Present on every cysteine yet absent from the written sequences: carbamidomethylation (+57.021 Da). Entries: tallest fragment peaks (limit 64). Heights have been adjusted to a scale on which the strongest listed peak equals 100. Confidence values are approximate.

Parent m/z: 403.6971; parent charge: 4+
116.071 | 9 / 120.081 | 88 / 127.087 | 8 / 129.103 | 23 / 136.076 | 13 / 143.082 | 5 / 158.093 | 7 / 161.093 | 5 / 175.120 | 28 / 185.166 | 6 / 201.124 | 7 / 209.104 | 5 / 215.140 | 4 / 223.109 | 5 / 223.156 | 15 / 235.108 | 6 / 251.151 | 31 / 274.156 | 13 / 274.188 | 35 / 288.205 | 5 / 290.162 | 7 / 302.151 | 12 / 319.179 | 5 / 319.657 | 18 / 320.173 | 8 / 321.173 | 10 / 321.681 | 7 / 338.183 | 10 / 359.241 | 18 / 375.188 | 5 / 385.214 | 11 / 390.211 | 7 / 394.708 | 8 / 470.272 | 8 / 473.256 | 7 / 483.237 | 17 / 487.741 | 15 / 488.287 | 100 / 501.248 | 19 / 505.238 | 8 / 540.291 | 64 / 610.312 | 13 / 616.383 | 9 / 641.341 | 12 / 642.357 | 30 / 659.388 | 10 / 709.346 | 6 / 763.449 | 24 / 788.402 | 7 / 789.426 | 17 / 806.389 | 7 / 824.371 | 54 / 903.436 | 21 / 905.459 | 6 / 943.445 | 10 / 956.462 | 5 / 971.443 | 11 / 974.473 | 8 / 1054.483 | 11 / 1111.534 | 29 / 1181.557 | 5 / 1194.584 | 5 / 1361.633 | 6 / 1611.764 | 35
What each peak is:
* 175.120 = y(1) +R
* 274.188 = y(2) +V
* 540.291 = y(4) +HE
* 641.341 = y(5) +T
* 321.173 = y(5)++
* 788.402 = y(6) +F
* 394.708 = y(6)++
* 903.436 = y(7) +D
* 974.473 = y(8) +A
* 487.741 = y(8)++
* 1111.534 = y(9) +H
* 1361.633 = y(11) +SY
* 251.151 = b(2) +HL
* 338.183 = b(3) +S
* 501.248 = b(4) +Y
* 319.657 = b(5)++ +H
* 709.346 = b(6) +A
* 824.371 = b(7) +D
* 971.443 = b(8) +F
* 158.093 = y(1)-NH3
* 956.462 = y(8)-H2O
* 320.173 = b(3)-H2O
* 483.237 = b(4)-H2O
* 1054.483 = b(9)-H2O
* 223.156 = a(2)
* 473.256 = a(4)
* 943.445 = a(8)
* 806.389 = p++
* 1611.764 = p
* 201.124 = internal-LS
* 209.104 = internal-HA
* 120.081 = imm F
* 136.076 = imm Y
Putative peptide: HLSYHADFTHEVR
How sure: very strong
Modifications: none
Formula: C72H102N22O21
Precursor mass error: +0.2 ppm
Backbone bonds with an ion: 10 of 12
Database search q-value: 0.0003
Source protein: DEAD/DEAH box helicase family protein (HWQ14_10605, A0A7H8UE78)
Location: 771-783
Species: Enterobacter cloacae

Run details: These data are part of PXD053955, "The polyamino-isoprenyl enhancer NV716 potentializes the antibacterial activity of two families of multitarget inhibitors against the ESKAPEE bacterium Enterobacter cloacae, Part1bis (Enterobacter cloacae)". Species: Enterobacter cloacae. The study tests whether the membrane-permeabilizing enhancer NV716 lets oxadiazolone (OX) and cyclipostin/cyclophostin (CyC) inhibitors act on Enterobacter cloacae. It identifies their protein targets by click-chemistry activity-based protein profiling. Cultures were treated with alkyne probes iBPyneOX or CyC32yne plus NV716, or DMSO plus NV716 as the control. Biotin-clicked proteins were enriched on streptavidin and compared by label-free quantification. The sample: strain: ATCC 23355; material: cell lysate; extract: streptavidin enrichment of click-labelled proteins. The peptides result from digestion with trypsin. Instrument: Q Exactive Plus. Note that fragments of known charge are reported as if singly charged.